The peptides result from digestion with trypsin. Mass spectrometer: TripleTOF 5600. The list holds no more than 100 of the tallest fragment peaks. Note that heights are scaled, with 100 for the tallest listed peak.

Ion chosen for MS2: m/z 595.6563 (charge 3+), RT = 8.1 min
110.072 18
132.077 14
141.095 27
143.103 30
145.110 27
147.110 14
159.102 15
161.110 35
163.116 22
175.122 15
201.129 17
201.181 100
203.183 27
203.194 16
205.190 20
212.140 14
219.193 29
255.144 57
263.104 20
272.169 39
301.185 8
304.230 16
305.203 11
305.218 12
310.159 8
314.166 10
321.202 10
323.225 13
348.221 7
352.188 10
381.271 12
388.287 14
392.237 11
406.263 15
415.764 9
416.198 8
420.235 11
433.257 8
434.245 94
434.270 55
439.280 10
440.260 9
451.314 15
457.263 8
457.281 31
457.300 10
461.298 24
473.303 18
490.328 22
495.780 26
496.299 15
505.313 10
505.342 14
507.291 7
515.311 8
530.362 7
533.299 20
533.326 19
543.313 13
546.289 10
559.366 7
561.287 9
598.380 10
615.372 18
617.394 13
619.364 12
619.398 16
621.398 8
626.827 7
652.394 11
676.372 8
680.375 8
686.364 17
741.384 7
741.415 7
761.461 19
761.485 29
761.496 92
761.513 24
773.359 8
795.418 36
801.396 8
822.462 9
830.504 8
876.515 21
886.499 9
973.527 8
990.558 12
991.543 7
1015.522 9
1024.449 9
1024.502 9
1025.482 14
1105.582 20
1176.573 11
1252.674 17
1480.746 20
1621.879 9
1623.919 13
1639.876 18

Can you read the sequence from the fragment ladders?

The precursor's neutral mass is 1783.947 Da, given m/z 595.6563 and charge 3+.

y ions in order from the C-terminus, measured from water plus a proton (19.018):
y1 175.122: +156.104 = R
y2 272.169: +97.047 = P
y4 761.496: +489.327 = a gap that may be G + K(+304.21) (this step gives no order)
y5 876.515: +115.019 = D
y6 990.558: +114.043 = N
y7 1105.582: +115.024 = D
Between the last y ion and the whole peptide (MH+): 679.37 = an open gap

b series, N-terminal end first, starting from the mass of a proton (1.007):
b2 533.326: +532.319 = a gap that may be D + L/I, or E + V, after taking off the terminal +304.21 (this step gives no order)
b4 795.418: +262.092 = a gap that may be D + F, or M + M (this step gives no order)
b6 1024.502: +229.084 = a gap that may be D + N (this step gives no order)

Across the two ladders, b 533.326 to the complement of y 1105.582: 147.05 = F

Reading, N- to C-terminus: [gap 532.319]FDND[gap 489.327]PR (unresolved stretches are given as masses).

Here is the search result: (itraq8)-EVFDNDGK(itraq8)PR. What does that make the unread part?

(itraq8)-EV weighs 532.316, for the gap of 532.319.
GK(itraq8) weighs 489.322, for the gap of 489.327.
Peptide mass: 1783.968 Da (calculated).

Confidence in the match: 0.99
Peak labels: y_1 175.122, y_2-NH3 255.144, y_2 272.169, a_1 406.263, y_6 2+ 495.780, b_2-H2O 515.311, b_2 533.326, y_8 2+ 626.827, a_3 652.394, y_9 2+ 676.372, y_4 761.496, b_4 795.418, y_5 876.515, y_6-NH3 973.527, y_6 990.558, b_6 1024.502, y_7 1105.582, y_8 1252.674